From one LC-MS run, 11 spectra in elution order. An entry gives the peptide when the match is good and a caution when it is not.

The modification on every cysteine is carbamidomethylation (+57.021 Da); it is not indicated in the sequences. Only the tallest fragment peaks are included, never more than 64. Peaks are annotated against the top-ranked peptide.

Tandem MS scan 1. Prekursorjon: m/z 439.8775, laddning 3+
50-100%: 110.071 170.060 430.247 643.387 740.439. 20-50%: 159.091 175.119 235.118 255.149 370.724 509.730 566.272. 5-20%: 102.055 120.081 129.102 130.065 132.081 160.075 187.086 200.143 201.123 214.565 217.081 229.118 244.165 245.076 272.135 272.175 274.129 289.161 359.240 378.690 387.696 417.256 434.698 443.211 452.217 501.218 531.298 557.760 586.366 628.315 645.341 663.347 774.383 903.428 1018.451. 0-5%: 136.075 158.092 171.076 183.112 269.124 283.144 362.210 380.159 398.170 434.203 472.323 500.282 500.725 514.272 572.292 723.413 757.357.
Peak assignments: no assignments
Top candidate: no peptide assigned
Measured neutral mass: 1316.611 Da

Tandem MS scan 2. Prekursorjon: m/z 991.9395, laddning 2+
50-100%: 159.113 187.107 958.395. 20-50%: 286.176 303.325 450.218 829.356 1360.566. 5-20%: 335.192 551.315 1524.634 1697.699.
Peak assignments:
335.192,y3
450.218,y4
829.356,y7
958.395,y8
1360.566,y12
1697.699,y15
187.107,b2
286.176,b3
159.113,a2
Top candidate: SVVSSYDSSIESEYN[+0.9840]STK, 0.90
Measured neutral mass: 1981.864 Da
Order not fixed by the main ion series: S1-V2, S4-Y6, D7-I10, S12-Y14, S16-K18

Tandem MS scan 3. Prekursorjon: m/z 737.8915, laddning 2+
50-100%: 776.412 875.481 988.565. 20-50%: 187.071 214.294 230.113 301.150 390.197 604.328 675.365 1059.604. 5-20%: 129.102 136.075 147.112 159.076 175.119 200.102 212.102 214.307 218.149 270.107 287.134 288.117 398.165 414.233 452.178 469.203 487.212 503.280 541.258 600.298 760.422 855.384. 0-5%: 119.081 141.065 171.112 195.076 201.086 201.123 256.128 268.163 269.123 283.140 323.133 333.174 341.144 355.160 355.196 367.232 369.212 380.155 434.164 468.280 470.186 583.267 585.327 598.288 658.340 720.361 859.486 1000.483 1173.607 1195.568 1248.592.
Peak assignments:
147.112,y1
218.149,y2
333.174,y3
390.197,y4
503.280,y5
604.328,y6
675.365,y7
776.412,y8
875.481,y9
988.565,y10
1059.604,y11
187.071,b2
288.117,b3
487.212,b5
600.298,b6
129.102,y1-H2O
201.123,y2-NH3
658.340,y7-NH3
585.327,y12-H2O++
270.107,b3-H2O
398.165,b4-H2O
469.203,b5-H2O
470.186,b5-NH3
583.267,b6-NH3
159.076,a2
171.112,int. LG
200.102,int. QA
212.102,int. TQ-H2O
230.113,int. TQ
283.140,int. TQA-H2O
301.150,int. TQA
414.233,int. TQAL
Top candidate: GQ[+0.9840]TQALVTATLGDAK, 0.98
Measured neutral mass: 1473.768 Da
Order not fixed by the main ion series: G1-Q2

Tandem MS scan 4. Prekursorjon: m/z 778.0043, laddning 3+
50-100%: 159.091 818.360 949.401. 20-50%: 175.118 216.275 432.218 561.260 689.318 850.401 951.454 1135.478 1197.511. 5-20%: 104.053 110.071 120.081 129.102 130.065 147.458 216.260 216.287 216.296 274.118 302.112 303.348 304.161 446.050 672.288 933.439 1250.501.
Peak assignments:
175.118,y1
304.161,y2
432.218,y3
561.260,y4
689.318,y5
818.360,y6
949.401,y7
1135.478,y8
1250.501,y9
850.401,b9
951.454,b10
1197.511,b12
672.288,y5-NH3
933.439,b10-H2O
274.118,int. DW-CO
302.112,int. DW
104.053,M immonium
110.071,H immonium
159.091,W immonium
Top candidate: IGEVHDGAATMDWMEQEQER, 0.85
Measured neutral mass: 2330.991 Da
Order not fixed by the main ion series: I1-A9

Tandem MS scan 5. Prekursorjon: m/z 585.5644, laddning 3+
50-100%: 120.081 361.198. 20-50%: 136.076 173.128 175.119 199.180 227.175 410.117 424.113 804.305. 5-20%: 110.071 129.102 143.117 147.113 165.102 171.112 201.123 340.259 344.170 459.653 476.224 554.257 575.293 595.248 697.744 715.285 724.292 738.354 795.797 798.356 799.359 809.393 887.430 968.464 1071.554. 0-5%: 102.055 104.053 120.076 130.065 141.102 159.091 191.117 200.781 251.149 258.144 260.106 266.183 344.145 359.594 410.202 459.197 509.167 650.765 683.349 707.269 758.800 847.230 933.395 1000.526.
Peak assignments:
175.119,y1
361.198,y2
476.224,y3
575.293,y4
738.354,y5
809.393,y6
595.248,y9++
724.292,y11++
804.305,y12++
847.230,b6
344.170,y2-NH3
459.197,y3-NH3
650.765,y10-H2O++
715.285,y11-H2O++
795.797,y12-NH3++
143.117,int. VA-CO
171.112,int. VA
102.055,E immonium
120.081,F immonium
136.076,Y immonium
159.091,W immonium
Top candidate: FCEENEVAYVDWR + a calcium ion in place of two protons (+37.947 Da) (site open), 0.90
Measured neutral mass: 1753.671 Da

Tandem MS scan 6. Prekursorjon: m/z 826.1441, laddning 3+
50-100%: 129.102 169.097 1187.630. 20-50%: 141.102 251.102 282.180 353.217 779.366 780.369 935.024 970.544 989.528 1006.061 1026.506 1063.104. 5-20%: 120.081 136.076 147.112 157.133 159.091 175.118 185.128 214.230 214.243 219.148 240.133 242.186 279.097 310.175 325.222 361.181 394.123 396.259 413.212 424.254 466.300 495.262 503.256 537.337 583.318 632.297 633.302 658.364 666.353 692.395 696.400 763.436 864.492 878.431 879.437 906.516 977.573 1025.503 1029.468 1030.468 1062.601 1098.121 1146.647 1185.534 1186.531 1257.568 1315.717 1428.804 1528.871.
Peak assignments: no assignments
Top candidate: unassigned
Measured neutral mass: 2475.410 Da

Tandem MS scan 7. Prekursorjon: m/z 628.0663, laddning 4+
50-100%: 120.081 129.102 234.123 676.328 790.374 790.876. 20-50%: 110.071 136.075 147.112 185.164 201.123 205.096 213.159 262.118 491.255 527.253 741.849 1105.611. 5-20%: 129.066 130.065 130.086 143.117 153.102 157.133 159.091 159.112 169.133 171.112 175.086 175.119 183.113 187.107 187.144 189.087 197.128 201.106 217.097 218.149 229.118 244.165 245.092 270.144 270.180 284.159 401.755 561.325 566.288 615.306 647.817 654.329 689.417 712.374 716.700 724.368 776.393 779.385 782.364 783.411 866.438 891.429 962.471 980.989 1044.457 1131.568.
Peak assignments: no assignments
Top candidate: not identified
Measured neutral mass: 2508.236 Da

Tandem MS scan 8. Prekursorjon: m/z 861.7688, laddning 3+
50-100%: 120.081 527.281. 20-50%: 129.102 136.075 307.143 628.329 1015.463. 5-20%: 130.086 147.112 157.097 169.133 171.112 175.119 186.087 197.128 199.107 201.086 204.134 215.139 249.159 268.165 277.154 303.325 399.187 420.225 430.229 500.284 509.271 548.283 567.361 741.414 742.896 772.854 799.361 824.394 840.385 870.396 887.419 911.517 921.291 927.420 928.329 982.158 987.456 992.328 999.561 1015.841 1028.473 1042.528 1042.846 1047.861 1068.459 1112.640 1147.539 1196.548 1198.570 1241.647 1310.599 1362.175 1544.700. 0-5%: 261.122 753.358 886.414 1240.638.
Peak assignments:
147.112,y1
204.134,y2
753.358,y7
840.385,y8
927.420,y9
1028.473,y10
1198.570,y12
886.414,y18++
129.102,y1-H2O
130.086,y1-NH3
120.081,F immonium
Top candidate: TKDVVVGIQDMGAAGLTSSAFEMAGK, 0.80; or KTDAIIGIQDMGAAGLTSSAFEMAGK, 0.10
The fragments do not clearly separate these candidates.
Measured neutral mass: 2582.285 Da

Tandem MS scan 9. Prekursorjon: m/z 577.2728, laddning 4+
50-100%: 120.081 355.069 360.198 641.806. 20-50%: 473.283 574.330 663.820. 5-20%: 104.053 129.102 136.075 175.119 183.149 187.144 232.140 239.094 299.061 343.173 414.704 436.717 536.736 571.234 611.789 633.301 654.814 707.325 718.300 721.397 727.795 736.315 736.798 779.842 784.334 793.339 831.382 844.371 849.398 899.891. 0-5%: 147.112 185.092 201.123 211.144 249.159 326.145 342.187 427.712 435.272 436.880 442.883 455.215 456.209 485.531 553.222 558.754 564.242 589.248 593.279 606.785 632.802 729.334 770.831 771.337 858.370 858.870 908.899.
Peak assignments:
175.119,y1
232.140,y2
360.198,y3
473.283,y4
574.330,y5
721.397,y6
558.754,y9++
663.820,y11++
729.334,y12++
589.248,b5
736.315,b6
849.398,b7
736.798,b12++
793.339,b13++
342.187,y3-H2O
343.173,y3-NH3
606.785,y10-NH3++
654.814,y11-H2O++
456.209,b4-H2O
571.234,b5-H2O
718.300,b6-H2O
831.382,b7-H2O
727.795,b12-H2O++
784.334,b13-H2O++
183.149,int. PI-CO
211.144,int. PI
104.053,M immonium
120.081,F immonium
Top candidate: ETDKDFLMPIEDIFTIQGR with a calcium ion in place of two protons (+37.947 Da); the site is not settled, 0.90
Measured neutral mass: 2305.062 Da

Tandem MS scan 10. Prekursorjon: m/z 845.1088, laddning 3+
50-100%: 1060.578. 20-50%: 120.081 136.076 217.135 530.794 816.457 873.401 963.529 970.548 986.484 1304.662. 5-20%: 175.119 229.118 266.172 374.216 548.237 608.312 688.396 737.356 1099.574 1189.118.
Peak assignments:
175.119,y1
688.396,y6
816.457,y8
963.529,y9
1060.578,y10
530.794,y10++
1304.662,y12
229.118,int. LD
120.081,F immonium
Top candidate: ALAMQPKIMLMDEPFGALDALTR isolated at M+1, 0.90
Measured neutral mass: 2532.305 Da (M+1 peak)
Order not fixed by the main ion series: A1-M11, D12-E13, G16-A17, L18-T22

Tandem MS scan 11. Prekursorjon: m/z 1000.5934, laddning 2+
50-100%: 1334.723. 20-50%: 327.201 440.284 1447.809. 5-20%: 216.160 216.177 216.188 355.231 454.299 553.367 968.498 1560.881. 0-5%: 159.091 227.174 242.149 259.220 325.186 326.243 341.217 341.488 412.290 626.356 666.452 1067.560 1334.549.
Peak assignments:
968.498,y8
1067.560,y9
1334.723,y12
1447.809,y13
1560.881,y14
327.201,b3
440.284,b4
553.367,b5
666.452,b6
412.290,a4
227.174,int. II
242.149,int. QI
341.217,int. VQI
355.231,int. QII
454.299,int. VQII
Top candidate: VVQIILPVAVPFIFTGMR, 0.90
Measured neutral mass: 1999.172 Da
Order not fixed by the main ion series: V1-Q3, P7-A9, P11-R18

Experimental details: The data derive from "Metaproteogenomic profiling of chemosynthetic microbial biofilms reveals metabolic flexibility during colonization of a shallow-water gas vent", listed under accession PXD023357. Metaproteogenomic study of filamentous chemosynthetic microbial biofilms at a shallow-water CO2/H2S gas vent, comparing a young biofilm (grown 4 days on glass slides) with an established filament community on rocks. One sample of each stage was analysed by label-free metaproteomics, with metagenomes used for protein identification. Conditions of this sample: organism: microbial mat metagenome (Epsilon- and Gammaproteobacteria); material: filamentous microbial biofilm; setting: shallow-water marine gas vent, about 3 m depth; extract: total protein, Laemmli buffer and urea, in-gel trypsin digest; method: label-free nanoLC-MS/MS, C18, Q Exactive HF, data-dependent acquisition. Proteins were subjected to digestion with trypsin.